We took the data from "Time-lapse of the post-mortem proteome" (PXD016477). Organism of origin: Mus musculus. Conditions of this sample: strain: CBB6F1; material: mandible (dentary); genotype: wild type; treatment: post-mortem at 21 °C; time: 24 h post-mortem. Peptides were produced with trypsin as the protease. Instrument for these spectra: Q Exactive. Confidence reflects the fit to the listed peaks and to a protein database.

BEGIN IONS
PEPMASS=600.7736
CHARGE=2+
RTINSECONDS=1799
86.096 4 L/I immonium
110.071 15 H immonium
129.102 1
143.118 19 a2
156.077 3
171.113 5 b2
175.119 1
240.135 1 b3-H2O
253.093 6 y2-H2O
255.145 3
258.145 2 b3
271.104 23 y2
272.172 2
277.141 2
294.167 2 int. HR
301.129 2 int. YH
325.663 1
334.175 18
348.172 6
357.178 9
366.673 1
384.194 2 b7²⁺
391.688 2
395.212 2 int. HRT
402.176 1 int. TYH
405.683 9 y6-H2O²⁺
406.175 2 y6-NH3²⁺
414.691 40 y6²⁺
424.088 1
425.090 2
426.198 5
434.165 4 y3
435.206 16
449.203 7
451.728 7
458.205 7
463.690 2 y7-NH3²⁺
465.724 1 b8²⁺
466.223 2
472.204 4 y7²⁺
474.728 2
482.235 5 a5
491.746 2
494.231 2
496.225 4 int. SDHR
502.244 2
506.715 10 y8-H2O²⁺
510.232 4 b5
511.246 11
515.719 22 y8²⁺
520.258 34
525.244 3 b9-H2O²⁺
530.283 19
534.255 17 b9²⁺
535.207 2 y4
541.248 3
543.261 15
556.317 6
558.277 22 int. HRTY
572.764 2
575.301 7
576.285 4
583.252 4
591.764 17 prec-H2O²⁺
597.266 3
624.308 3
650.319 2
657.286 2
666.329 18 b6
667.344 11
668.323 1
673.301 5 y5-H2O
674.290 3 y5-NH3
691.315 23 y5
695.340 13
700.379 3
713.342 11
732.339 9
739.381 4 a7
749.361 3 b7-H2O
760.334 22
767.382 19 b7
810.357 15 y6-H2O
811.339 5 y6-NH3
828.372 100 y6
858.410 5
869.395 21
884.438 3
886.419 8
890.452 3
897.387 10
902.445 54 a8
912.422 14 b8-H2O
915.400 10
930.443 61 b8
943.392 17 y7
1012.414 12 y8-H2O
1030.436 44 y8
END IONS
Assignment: GLSDHRTYHD
How sure: 99%
Other candidates: n/a
Modified residues: none; Elemental formula: C50H73N17O18; Theoretical neutral mass: 1199.5319 Da; Bonds covered: 8 of 9; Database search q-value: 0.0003; Precursor neutral mass: 1199.533 Da; Termini: one end was not made by the enzyme; Stretches of unproven order: G1-L2